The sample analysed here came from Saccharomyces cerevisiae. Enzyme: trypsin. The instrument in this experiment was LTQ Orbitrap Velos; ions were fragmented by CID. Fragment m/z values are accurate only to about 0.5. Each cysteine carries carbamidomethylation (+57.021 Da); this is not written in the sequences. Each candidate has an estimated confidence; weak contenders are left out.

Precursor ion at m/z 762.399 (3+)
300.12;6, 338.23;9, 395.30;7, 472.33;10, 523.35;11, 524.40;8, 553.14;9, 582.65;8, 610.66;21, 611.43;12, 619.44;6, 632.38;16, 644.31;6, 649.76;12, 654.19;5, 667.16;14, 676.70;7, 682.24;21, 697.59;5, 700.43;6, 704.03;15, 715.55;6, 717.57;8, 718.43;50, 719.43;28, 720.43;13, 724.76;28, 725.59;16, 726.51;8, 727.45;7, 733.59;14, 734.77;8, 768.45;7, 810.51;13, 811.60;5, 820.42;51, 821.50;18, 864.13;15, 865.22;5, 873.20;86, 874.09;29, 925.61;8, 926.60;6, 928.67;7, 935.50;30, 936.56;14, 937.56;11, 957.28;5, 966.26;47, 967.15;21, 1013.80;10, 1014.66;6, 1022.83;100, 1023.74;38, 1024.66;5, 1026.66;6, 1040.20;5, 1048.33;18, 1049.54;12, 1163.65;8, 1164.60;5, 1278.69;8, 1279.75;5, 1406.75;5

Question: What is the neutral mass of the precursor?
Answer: It is 2284.175 Da, since (m/z − 1.00728) × 3 gives that value.

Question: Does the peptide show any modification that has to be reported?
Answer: None to report.

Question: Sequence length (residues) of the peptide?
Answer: Number of residues: 20.

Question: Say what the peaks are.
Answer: y4 472.33, y5 +C 632.38, y6 +S 719.43, y7 +T 820.42, y8 +D 935.50, y10 +DL 1163.65, y11 +D 1278.69, y12 +K 1406.75, y12^2 704.03, y15^2 +PIK 873.20, y17^2 +GE 966.26, y18^2 +L 1022.83, y18^3 682.24, b11^2 619.44, b13^2 +LD 733.59, y15-H2O^2 864.13, y16-H2O^2 928.67, y18-H2O^2 1013.80, b3-NH3 338.23, b4-NH3 395.30, b5-H2O or b14^3 523.35, y10^2 or y15^3 582.65, b12-H2O^2 or b18^3 667.16, y6 M+1 720.43, y7 M+1 821.50, y8 M+1 936.56, y10 M+1 1164.60, y11 M+1 1279.75

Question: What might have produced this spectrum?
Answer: QILGEPIKKDDLDTSCSPIR, confident

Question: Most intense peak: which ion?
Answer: That's y18^2 at m/z 1022.83, in other words the last 18 residues (LGEPIKKDDLDTSCSPIR), charge 2+.

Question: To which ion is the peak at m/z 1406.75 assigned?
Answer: Peak at m/z 1406.75, assigned y12: the last 12 residues (KDDLDTSCSPIR), charge 1+.

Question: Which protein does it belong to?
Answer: Phospholipid-transporting ATPase accessory subunit CDC50 (CDC50, P25656), residues 161 to 180.